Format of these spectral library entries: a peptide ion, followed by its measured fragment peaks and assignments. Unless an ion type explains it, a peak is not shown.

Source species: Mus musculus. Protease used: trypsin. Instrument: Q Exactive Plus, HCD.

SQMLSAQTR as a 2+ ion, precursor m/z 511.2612
74.06 : 10 immonium T
84.05 : 11 immonium Q-NH3
86.10 : 78 immonium L/I
101.07 : 10 immonium Q
104.05 : 8 immonium M
129.11 : 4 immonium R
175.12 : 16 y1
198.09 : 6 b2-H2O
199.07 : 14 b2-NH3
216.10 : 100 b2
273.14 : 5 y5-NH3^2+
347.14 : 19 b3
404.23 : 4 y3
458.74 : 6 y8-H2O^2+
475.27 : 12 y4
562.30 : 60 y5
675.38 : 54 y6
806.42 : 85 y7
917.46 : 4 y8-NH3
Probability: 99%

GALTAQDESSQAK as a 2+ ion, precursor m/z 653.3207
101.07 : 100 a2
129.10 : 39 y1-H2O
130.09 : 31 y1-NH3
147.11 : 38 y1
242.15 : 40 b3
644.32 : 16 prec-H2O^2+
649.33 : 18 y6
764.34 : 46 y7
892.40 : 19 y8
963.44 : 46 y9
1064.48 : 47 y10
Probability: 99%